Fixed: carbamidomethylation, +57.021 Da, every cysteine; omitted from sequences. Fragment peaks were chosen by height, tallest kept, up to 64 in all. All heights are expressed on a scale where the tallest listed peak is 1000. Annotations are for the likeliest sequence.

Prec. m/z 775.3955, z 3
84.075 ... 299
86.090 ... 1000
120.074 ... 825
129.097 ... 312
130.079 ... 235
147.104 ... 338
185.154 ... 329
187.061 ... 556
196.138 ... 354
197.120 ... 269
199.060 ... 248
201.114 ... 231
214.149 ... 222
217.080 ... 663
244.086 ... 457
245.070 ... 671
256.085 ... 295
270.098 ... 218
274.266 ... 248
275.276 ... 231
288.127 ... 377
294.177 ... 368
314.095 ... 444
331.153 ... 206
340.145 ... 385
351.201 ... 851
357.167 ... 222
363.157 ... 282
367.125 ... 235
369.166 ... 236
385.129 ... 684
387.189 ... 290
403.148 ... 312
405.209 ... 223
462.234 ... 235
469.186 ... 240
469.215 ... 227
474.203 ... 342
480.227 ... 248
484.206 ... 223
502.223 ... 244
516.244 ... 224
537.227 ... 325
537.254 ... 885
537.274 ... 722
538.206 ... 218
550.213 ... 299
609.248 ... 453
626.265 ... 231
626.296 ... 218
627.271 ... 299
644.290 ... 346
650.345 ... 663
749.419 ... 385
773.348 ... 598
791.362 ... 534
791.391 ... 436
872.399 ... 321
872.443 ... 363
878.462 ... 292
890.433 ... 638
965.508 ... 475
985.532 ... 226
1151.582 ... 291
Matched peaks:
294.177	y2
351.201	y3
537.274	y5
650.345	y6
749.419	y7
878.462	y8
965.508	y9
644.290	b6
791.362	b7
890.433	b8
462.234	y4-H2O
340.145	b3-NH3
469.186	b4-NH3
627.271	b6-NH3
773.348	b7-H2O
872.399	b8-H2O
387.189	internal ASEV
403.148	internal DESA
Matches:
#1 QIDESAFVIVADASEVLGEGFK [0.90]
Molecular formula: C104H162N24O36 | Calculated mass: 2323.1584 Da | Error: +2.7 ppm | Bonds covered: 10 of 21 | Protein's organism: Bacillus subtilis | Precursor neutral mass: 2323.165 Da | Residues the ladder does not order: Q1-A6, I9-A13, G18-E19, F21-K22

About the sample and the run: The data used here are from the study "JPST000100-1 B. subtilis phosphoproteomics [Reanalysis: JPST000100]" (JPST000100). Source organism: Bacillus subtilis. Bacterial protein digestion, phosphopeptide enrichment, LC-MS/MS on a TripleTOF 5600. The sample was digested using trypsin. The instrument was TripleTOF 5600.